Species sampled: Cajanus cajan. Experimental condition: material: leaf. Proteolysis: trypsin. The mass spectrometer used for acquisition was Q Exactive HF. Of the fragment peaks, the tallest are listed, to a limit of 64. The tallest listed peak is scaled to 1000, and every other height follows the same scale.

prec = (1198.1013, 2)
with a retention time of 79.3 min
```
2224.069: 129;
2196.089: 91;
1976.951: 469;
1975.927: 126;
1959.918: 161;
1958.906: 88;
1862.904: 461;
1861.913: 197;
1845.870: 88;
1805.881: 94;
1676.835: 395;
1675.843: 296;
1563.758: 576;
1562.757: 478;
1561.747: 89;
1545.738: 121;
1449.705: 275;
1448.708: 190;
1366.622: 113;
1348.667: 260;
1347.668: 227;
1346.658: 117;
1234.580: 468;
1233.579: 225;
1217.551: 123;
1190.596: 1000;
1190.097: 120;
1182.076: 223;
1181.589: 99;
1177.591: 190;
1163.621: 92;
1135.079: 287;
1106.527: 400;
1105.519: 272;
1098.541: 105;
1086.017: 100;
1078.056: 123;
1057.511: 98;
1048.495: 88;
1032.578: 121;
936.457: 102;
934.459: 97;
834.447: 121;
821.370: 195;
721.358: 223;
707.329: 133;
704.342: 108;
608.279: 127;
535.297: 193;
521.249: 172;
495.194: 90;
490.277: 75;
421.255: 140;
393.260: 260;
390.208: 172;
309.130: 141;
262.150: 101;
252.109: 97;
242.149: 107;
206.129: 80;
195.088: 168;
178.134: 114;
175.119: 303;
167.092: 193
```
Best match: LLGHNGEINTIQGNLNWMQSR (99%)
PTMs: none | Molecular formula: C102H163N33O32S | Mass error: +0.7 ppm | Bond coverage: 15 of 20 | Protein: glutamate synthase (ferredoxin) (KK1_032080, A0A151RUY7) | Taxon: Cajanus cajan | Neutral mass: 2394.188 Da
Matched peaks:
y1	175.119
y2	262.150
y3	390.208
y4	521.249
y5	707.329
y6	821.370
y7	934.459
y8	1048.495
y9	1105.519
y10	1233.579
y11	1346.658
y13	1561.747
b4	421.255
b5	535.297
b7	721.358
b8	834.447
b7-NH3	704.342
a4	393.260
int(GHN)	309.130